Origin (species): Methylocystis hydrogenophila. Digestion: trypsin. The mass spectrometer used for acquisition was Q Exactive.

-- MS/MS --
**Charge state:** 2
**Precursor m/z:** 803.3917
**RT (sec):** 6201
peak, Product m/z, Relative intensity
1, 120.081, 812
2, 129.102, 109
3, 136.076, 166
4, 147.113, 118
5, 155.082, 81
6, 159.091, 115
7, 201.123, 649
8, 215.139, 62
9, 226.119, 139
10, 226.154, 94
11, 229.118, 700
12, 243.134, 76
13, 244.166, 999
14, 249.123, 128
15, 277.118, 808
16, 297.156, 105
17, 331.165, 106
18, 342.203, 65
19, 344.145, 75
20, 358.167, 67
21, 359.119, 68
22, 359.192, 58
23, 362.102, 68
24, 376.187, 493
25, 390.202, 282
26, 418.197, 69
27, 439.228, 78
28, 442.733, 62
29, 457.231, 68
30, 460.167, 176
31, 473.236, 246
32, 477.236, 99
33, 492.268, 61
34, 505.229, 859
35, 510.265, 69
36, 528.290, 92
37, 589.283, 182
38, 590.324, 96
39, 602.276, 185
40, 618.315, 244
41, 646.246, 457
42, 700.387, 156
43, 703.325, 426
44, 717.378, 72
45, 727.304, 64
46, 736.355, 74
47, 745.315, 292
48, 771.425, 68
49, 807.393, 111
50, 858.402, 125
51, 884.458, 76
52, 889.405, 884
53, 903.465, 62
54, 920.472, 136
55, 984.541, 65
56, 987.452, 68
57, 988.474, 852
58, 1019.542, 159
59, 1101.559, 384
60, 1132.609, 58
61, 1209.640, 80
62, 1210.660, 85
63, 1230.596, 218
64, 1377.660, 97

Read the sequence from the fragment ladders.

Neutral mass 1604.769 Da (precursor m/z 803.3917, 2+).

y series, read from the C-terminus, starting from water plus a proton (19.018):
y1 147.113: +128.095 = K
y2 244.166: +97.053 = P
y3 359.192: +115.026 = D
y(n) 473.236: +114.044 = perhaps N, or G + G
y(n) 602.276: +129.040 = E
y(n) 703.325: +101.049 = T
y(n) 889.405: +186.080 = W
y(n) 988.474: +99.069 = V
y(n) 1101.559: +113.085 = L/I
y(n) 1230.596: +129.037 = E
y(n) 1377.660: +147.064 = F
Beyond the last y ion, up to the whole peptide (MH+): 228.12 = a mass that would fit D + L/I, or E + V

For the b series, read from the N-terminus and start from a proton (1.007):
b2 229.118: +228.111 = a mass that would fit D + L/I, or E + V, or M + P
b3 376.187: +147.069 = F
b4 505.229: +129.042 = E
b5 618.315: +113.086 = L/I
b6 717.378: +99.063 = V
b7 903.465: +186.087 = W

Partial sequence: {228.111}FELVWTE{114.044}DPK. L is written for L/I.

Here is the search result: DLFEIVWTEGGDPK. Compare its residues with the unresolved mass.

228.111 Da is DL, whose residues add up to 228.111.
114.044 Da is GG, whose residues add up to 114.043.
Its calculated mass is 1604.772 Da, and the precursor gives 1604.769.

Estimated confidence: confident, 99%
Fragment ions: immonium F at 120.081; y1-H2O at 129.102; y1 at 147.113; immonium W at 159.091; a2 at 201.123; internal EI-CO at 215.139; y2-H2O at 226.154; b2 at 229.118; internal EI at 243.134; y2 at 244.166; internal FE-CO at 249.123; internal FE at 277.118; internal EIV at 342.203; internal EGGD at 359.119; y3 at 359.192; b3 at 376.187; internal LFE at 390.202; y5 at 473.236; a4 at 477.236; b4 at 505.229; y6 at 602.276; b5 at 618.315; y7 at 703.325; b6 at 717.378; y8 at 889.405; b7 at 903.465; y9 at 988.474; y10 at 1101.559; y11 at 1230.596; y12 at 1377.660